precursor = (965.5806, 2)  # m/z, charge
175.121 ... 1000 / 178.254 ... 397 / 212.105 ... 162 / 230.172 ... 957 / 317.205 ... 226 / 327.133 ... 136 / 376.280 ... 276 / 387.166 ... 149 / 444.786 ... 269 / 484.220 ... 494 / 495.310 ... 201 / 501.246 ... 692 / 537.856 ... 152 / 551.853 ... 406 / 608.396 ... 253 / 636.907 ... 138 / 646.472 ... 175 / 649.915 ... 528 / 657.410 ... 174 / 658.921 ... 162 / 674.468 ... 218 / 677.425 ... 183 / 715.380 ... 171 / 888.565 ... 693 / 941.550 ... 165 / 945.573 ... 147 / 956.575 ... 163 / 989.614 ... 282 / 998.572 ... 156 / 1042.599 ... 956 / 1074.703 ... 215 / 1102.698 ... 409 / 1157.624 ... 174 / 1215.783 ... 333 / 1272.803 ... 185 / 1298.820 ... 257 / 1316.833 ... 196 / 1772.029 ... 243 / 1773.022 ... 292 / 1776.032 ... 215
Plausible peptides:
#1 (+229.16)-SK(+229.16)VDTLITIPNDR (prob. 99%)
Precursor mass error: +8.6 ppm; Species: Desulfitobacterium hafniense; Observed mass: 1929.147 Da; Order not shown by the fragments: P10-D12
Annotation:
175.12,y1
501.25,y4
715.38,y6
941.55,y8
1042.60,y9
1157.62,y10
317.21,b1
674.47,b2
888.57,b4
989.61,b5
1102.70,b6
551.85,b6^2+
1215.78,b7
608.40,b7^2+
1316.83,b8
658.92,b8^2+
387.17,y3-NH3
484.22,y4-NH3
1298.82,b8-H2O
649.92,b8-H2O^2+
646.47,a2
1074.70,a6
956.58,p-H2O^2+
212.11,int(PN)
327.13,int(PND)
230.17,intact tag

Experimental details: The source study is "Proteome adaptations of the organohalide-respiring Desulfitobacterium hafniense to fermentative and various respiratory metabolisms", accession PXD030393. The sample analysed here came from Desulfitobacterium hafniense DCB-2. Sample conditions: strain: DCB-2; material: cells; extract: OFF-Gel peptide fraction; fraction: 07. Peptides were generated by digestion with trypsin. Fragmentation was carried out by HCD, with Orbitrap Fusion Lumos as the instrument.